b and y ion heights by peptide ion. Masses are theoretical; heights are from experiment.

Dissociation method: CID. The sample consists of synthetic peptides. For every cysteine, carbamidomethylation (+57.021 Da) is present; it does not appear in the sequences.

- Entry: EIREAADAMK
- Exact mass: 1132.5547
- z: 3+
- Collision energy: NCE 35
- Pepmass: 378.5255
mz         Relative   Ion
147.113    4          y1
175.099    1          y3(2+)
232.612    22         y4(2+)
268.131    27         y5(2+)
278.153    9          y2
300.161    2          b5(2+)
303.649    7          y6(2+)
349.190    19         y3
446.221    4          y8(2+)
464.217    100        y4
494.232    3          b9(2+)
502.763    2          y9(2+)
535.254    38         y5
606.292    3          y6

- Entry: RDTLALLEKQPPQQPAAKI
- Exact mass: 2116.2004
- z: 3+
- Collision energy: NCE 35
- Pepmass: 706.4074
mz         Relative   Ion
260.197    7          y2
314.195    1          y6(2+)
331.234    6          y3
373.183    2          b3
392.240    1          b7(2+)
402.271    1          y4
426.751    1          y8(2+)
456.761    4          b8(2+)
475.277    100        y9(2+)
486.267    5          b4
499.324    24         y5
520.809    25         b9(2+)
539.306    6          y10(2+)
557.304    2          b5
584.838    17         b10(2+)
603.354    18         y11(2+)
627.382    4          y6
633.364    8          b11(2+)
667.875    31         y12(2+)
670.388    10         b6
681.891    18         b12(2+)
724.417    42         y13(2+)
745.920    5          b13(2+)
755.441    3          y7
780.959    42         y14(2+)
809.949    7          b14(2+)
816.478    47         y15(2+)
852.494    26         y8
873.020    15         y16(2+)
893.994    4          b16(2+)
912.515    7          b8
923.543    33         y17(2+)
929.513    20         b17(2+)
949.547    83         y9
981.057    14         y18(2+)
993.560    2          b18(2+)
1040.610   7          b9
1077.605   3          y10
1168.668   11         b10
1265.721   2          b11

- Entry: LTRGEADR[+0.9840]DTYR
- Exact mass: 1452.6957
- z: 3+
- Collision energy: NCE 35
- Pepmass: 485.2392
mz         Relative   Ion
175.119    3          y1
215.139    3          b2
220.119    2          y3(2+)
277.632    5          y4(2+)
279.156    3          b5(2+)
314.674    6          b6(2+)
338.182    19         y2
356.175    14         y5(2+)
371.240    4          b3
372.188    37         b7(2+)
413.688    10         y6(2+)
428.262    6          b4
439.230    37         y3
449.207    5          y7(2+)
450.730    52         b8(2+)
508.244    21         b9(2+)
554.257    100        y4
557.304    11         b5
558.768    6          b10(2+)
620.289    4          y10(2+)
628.341    19         b6
640.299    2          b11(2+)
670.813    5          y11(2+)
711.342    5          y5
743.368    21         b7

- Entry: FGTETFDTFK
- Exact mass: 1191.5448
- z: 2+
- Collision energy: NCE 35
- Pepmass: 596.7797
mz         Relative   Ion
205.097    8          b2
294.181    12         y2
306.145    15         b3
329.166    2          y5(2+)
379.690    2          y6(2+)
395.229    35         y3
435.187    38         b4
444.211    4          y7(2+)
494.735    30         y8(2+)
510.256    39         y4
523.245    5          y9(2+)
536.235    9          b5
657.324    53         y5
683.304    4          b6
758.372    100        y6
798.330    15         b7
887.415    38         y7
899.378    5          b8
988.462    49         y8
1045.484   29         y9
1046.447   24         b9